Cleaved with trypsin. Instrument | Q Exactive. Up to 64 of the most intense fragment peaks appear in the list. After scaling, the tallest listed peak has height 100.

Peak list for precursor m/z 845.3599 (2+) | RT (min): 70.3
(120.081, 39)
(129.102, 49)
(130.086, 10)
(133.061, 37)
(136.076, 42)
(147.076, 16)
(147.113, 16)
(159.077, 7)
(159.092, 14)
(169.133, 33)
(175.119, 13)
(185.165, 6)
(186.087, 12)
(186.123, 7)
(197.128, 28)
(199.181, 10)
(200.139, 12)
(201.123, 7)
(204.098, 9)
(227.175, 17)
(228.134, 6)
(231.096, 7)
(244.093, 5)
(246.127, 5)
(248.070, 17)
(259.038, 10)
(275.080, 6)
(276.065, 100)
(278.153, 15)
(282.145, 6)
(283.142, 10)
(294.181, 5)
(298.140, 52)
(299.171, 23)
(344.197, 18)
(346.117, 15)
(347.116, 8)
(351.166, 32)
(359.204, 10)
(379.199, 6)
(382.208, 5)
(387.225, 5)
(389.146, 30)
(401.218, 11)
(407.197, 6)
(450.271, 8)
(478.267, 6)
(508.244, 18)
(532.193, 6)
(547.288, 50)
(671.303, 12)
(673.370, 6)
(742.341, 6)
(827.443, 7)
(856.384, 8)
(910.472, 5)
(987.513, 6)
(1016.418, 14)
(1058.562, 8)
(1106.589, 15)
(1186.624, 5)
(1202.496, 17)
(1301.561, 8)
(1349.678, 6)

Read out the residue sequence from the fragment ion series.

A precursor at m/z 845.3599 with charge 2+ means a neutral mass of 1688.705 Da.

y series (read from the C-terminus; start 19.018, water plus a proton):
y1 147.113: +128.095 = K
y2 278.153: +131.040 = M
y3 407.197: +129.044 = E
y4 508.244: +101.047 = T
y5 671.303: +163.059 = Y
y6 742.341: +71.038 = A
y7 856.384: +114.043 = N
y8 1016.418: +160.034 = C(+57.02)
y9 1202.496: +186.078 = W
y10 1301.561: +99.065 = V
From the final y ion to the full peptide (MH+): 388.15 = an unread stretch

Starting from a proton (1.007), the b series reads from the N-terminus:
b2 276.065: +275.058 = a gap (could be C(+57.02) + D, in either order)
b3 389.146: +113.081 = L/I

Sequence with mass gaps: <275.058>LVWC(+57.02)NAYTEMK. I and L are not distinguished.

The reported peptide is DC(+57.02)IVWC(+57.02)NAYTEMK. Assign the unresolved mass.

- DC(+57.02): calculated 275.058, observed 275.058
Its calculated mass is 1688.700 Da, and the precursor gives 1688.705.

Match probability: 0.99
Explained peaks:
m/z 129.102: y1-H2O
m/z 130.086: y1-NH3
m/z 136.076: immonium Y
m/z 147.113: y1
m/z 159.092: immonium W
m/z 248.070: a2
m/z 276.065: b2
m/z 278.153: y2
m/z 346.117: internal C(+57.02)NA
m/z 389.146: b3
m/z 407.197: y3
m/z 508.244: y4
m/z 532.193: internal WC(+57.02)NA
m/z 671.303: y5
m/z 742.341: y6
m/z 856.384: y7
m/z 1016.418: y8
m/z 1202.496: y9
m/z 1301.561: y10